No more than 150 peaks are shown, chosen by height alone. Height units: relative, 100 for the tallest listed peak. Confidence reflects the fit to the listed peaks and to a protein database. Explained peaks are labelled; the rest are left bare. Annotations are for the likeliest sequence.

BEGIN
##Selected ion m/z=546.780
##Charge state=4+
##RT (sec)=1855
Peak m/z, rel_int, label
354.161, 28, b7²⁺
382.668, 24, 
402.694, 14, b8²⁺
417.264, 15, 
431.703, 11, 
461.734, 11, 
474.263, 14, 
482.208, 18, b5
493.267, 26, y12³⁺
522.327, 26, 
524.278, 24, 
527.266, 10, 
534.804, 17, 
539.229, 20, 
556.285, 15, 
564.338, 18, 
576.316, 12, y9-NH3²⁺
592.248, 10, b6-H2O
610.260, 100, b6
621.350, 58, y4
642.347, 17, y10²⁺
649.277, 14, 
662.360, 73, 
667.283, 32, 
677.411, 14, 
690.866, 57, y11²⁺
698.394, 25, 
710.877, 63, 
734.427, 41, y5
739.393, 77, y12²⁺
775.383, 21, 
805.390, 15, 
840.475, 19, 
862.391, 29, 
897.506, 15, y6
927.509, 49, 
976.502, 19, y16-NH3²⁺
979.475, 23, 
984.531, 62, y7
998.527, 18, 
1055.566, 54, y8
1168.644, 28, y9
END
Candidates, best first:
- GSAHEQPPPDLASYLFK[+57.0215]NR, probability 55%

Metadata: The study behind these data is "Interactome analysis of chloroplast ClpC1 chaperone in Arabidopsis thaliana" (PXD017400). The biological material was derived from Arabidopsis thaliana. Experimental condition: material: rosette leaf, StrepTactin affinity eluate. Protease for the digest: trypsin. Mass spectrometer used: Q Exactive.